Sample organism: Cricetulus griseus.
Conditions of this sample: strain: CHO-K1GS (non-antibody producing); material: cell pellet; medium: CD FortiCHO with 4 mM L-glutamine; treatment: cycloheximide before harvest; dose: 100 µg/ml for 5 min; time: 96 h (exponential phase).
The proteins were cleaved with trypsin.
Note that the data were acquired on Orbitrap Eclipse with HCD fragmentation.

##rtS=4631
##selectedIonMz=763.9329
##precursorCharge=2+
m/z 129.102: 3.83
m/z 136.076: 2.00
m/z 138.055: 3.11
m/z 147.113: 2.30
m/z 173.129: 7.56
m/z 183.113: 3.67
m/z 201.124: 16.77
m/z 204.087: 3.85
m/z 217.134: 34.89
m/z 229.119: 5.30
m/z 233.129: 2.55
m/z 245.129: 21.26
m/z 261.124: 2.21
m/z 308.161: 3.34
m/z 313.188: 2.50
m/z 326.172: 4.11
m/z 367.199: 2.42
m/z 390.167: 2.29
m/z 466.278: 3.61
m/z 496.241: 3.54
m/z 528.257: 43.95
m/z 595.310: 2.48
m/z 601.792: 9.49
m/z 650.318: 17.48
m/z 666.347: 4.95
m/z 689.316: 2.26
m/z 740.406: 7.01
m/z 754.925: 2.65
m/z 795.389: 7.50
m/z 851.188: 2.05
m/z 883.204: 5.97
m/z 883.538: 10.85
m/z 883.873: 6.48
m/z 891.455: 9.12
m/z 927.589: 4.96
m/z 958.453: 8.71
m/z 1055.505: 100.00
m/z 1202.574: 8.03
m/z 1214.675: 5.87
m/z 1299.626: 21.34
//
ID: QLAPLLPSLASSSSR
Match confidence: tentative
Fragment ions:
245.129 y2-NH3+
313.188 b3+
754.925 precursor-H2O++
891.455 y9+
1214.675 y12+